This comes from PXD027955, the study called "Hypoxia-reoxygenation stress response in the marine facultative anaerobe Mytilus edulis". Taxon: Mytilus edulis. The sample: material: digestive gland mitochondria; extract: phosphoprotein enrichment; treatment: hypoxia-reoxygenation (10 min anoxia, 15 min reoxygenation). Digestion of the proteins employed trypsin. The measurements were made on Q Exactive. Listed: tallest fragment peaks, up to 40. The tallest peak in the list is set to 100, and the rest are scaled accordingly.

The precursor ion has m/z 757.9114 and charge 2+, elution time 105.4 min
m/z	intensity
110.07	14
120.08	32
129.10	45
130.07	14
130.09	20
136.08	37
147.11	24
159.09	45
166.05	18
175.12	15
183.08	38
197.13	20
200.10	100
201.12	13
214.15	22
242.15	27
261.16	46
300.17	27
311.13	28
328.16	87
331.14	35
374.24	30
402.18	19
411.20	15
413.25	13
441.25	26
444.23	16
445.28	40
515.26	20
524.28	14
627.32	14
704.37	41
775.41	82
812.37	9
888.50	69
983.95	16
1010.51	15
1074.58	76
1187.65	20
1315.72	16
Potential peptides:
1. AQQLWLAC[Carbamidomethyl]VALNK | 0.99
Formula: C68H111N19O18S | Precursor error: +0.5 ppm | Explained intensity: 80% | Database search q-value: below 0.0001 | Taxon: Mytilus edulis | Observed mass: 1513.808 Da | Residues whose order the peaks leave open: A1-Q2, C8-V9
Peak assignments: b2 (200.10), b3 (328.16), y7 (775.41), y9 (1074.58), y8 (888.50), y2 (261.16), y1-H2O (129.10), W immonium (159.09), y6 (704.37), y4 (445.28), b2-NH3 (183.08), int. AC[Carbamidomethyl]V (331.14), y3 (374.24), b3-NH3 (311.13), int. QL (242.15), a3 (300.17), b4 (441.25), y1 (147.11), int. QL-CO (214.15), y1-NH3 (130.09), y10 (1187.65), int. AC[Carbamidomethyl]VA (402.18), y11 (1315.72), int. LAC[Carbamidomethyl]V (444.23), b5 (627.32), a4 (413.25)